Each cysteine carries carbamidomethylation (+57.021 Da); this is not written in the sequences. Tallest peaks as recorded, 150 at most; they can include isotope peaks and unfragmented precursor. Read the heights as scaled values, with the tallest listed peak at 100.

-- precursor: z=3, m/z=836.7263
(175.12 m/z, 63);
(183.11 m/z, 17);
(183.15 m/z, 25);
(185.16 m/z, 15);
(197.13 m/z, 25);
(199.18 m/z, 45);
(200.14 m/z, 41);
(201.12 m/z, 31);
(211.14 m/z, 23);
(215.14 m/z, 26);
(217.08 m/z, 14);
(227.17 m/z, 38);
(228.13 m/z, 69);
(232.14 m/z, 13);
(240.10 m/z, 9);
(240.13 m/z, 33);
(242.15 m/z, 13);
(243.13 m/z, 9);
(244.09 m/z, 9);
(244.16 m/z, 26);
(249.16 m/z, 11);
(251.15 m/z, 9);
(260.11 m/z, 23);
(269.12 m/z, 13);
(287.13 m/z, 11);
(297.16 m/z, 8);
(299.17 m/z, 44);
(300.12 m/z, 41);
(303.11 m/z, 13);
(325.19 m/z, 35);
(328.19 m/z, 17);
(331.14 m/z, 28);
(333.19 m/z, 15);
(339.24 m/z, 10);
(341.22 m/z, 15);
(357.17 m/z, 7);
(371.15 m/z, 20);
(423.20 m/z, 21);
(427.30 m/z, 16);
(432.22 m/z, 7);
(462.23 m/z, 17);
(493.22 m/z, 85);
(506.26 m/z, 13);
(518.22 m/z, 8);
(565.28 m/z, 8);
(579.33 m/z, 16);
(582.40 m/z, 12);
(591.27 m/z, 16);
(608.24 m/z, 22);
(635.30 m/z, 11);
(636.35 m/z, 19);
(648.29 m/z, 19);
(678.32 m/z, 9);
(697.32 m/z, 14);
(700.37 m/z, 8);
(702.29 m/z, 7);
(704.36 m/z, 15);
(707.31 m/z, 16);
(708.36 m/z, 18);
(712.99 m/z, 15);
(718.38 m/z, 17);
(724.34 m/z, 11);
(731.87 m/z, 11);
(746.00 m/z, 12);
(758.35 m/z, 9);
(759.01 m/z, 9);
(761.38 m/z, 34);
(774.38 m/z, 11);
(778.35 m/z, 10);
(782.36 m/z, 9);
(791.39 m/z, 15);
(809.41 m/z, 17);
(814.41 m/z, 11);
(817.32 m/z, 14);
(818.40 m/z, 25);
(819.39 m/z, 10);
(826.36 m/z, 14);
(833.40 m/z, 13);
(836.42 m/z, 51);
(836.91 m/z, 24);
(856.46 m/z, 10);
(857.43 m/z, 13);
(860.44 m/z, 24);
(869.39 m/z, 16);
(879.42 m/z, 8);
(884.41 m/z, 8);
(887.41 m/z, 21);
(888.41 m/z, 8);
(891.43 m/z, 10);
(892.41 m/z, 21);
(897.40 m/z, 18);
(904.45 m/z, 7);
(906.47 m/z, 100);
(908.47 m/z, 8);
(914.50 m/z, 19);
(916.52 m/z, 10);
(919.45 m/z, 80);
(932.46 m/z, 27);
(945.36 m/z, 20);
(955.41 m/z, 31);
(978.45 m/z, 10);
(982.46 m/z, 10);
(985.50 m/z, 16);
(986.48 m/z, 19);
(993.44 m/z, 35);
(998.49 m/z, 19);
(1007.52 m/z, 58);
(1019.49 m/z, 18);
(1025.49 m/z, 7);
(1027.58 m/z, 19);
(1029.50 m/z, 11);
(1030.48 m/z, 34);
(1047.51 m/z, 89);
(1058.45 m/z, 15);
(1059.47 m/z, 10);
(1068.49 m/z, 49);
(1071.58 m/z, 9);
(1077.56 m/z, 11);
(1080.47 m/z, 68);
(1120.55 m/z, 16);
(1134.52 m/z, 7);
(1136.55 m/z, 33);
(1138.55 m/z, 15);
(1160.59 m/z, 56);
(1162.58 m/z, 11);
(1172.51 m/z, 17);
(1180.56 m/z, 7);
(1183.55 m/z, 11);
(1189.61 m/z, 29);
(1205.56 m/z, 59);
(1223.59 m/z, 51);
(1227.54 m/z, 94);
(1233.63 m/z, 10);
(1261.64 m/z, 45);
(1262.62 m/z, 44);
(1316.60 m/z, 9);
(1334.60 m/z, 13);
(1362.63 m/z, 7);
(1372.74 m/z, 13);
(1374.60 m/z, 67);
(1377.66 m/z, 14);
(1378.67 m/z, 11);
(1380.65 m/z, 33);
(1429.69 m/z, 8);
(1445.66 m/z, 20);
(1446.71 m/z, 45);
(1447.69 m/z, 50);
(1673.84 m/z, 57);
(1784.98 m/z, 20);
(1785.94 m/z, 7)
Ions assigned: 175.12 y1 +R; 579.33 y4 +YLQ; 708.36 y5 +E; 809.41 y6 +T; 906.47 y7 +P; 1007.52 y8 +T; 1136.55 y9 +E; 1223.59 y10 +S; 702.29 b6; 817.32 b7 +D; 945.36 b8 +Q; 1058.45 b9 +L; 1172.51 b10 +N; 791.39 y6-H2O; 1673.84 y14-H2O
Rank 1: YDQHSADQLNLSETPTEYLQR
ID confidence: 0.99
Could also be: nothing close
Molecular formula: C107H162N30O40
Monoisotopic mass: 2507.1565 Da
Precursor error: +0.2 ppm
Explained intensity: 15%
Bond coverage: 13 of 20
Protein's organism: Schistosoma mansoni
Order not fixed by the main ion series: Y1-A6, Y18-Q20
Another precursor seems to contribute: QLSEDESNNLPTYSVDSVEVER (3+), giving 242.15 b2; 718.38 y6; 833.40 y7; 932.46 y8; 1227.54 b11

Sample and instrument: The sample was obtained from Schistosoma mansoni. Sample conditions: material: male head; time: adult, 45 days after mouse infection; sex: male. The digestion used trypsin.